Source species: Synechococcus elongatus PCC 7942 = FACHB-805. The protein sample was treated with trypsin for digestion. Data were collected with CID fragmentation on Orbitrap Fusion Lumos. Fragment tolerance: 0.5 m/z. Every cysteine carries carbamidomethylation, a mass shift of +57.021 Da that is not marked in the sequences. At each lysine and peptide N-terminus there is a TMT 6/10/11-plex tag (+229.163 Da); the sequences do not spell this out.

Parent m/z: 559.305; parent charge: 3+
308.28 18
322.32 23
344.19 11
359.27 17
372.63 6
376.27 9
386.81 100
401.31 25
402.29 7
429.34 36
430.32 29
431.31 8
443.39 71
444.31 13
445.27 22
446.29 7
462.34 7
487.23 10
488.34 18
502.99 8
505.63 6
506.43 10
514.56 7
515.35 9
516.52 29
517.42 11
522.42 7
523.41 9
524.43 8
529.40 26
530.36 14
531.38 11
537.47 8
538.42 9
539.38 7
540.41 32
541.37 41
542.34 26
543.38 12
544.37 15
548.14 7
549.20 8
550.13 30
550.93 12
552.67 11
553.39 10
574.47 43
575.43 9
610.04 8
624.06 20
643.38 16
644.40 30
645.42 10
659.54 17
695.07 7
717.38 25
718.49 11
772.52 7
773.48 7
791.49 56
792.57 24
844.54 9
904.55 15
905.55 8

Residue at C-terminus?
Arginine, written R.

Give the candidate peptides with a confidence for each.
EFHEIFDVAALR
Match confidence: confident

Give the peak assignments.
430.32 is y4, 529.40 is y5 +V, 644.40 is y6 +D, 791.49 is y7 +F, 904.55 is y8 +I, 643.38 is b3 +EFH, 322.32 is b3(2+), 772.52 is b4 +E, 386.81 is b4(2+), 443.39 is b5(2+) +I, 574.47 is b7(2+) +FD, 624.06 is b8(2+) +V, 695.07 is b10(2+) +AA, 488.34 is b2-18, 359.27 is y3 or b1, 659.54 is y11(2+) or b9(2+), 553.39 is parent-18(3+), 431.31 is y4 isotope, 645.42 is y6 isotope, 792.57 is y7 isotope, 905.55 is y8 isotope

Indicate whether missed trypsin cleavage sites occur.
Zero.

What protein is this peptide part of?
Metal dependent phosphohydrolase (Synpcc7942_1377, Q31NG2), residues 291 to 302; it is shared, with other genes numbering 1.